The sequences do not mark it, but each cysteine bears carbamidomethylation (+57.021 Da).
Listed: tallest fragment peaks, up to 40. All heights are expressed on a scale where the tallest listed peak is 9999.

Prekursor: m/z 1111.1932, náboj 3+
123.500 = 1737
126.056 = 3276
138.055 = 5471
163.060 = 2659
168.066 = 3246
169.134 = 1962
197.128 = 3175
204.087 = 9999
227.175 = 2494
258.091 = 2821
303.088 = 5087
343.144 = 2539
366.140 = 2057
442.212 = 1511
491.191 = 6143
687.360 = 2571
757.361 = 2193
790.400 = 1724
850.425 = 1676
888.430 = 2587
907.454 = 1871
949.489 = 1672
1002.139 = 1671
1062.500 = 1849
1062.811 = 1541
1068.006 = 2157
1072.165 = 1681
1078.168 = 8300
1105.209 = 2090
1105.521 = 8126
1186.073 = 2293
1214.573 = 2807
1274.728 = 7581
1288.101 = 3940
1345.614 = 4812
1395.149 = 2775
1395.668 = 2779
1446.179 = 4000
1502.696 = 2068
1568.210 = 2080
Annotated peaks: 790.40: y(6) | 888.43: y(14)^2+ | 1068.01: y(17)^2+ +TEE | 1186.07: y(19)^2+ +HV | 1214.57: y(20)^2+ +G | 1288.10: y(21)^2+ +F | 1345.61: y(22)^2+ +D | 1395.15: y(23)^2+ +V | 1502.70: y(25)^2+ +NT | 1002.14: y(25)^3+ | 1568.21: y(26)^2+ +M | 1078.17: y(27)^3+ +P | 197.13: b(2) +VP | 442.21: b(4) +MN | 757.36: b(7) +TVD | 169.13: a(2) | 1105.52: parent-17^3+ | 343.14: int PMN
Assignment: VPMNTVDFGHVTEEWRDLQSAEKEEQEK, 0.90
Bonds covered: 12 of 27
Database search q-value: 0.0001
Source protein: Synaptotagmin-1 (SYT1, P21579)
Measured neutral mass: 3330.558 Da

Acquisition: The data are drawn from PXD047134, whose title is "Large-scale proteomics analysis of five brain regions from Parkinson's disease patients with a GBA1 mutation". Sampled organism(s): Homo sapiens. Sample details: material: brain tissue; clinical group: idiopathic Parkinson's disease. Protein cleavage by trypsin. Note that the data were acquired on Q Exactive HF with HCD fragmentation.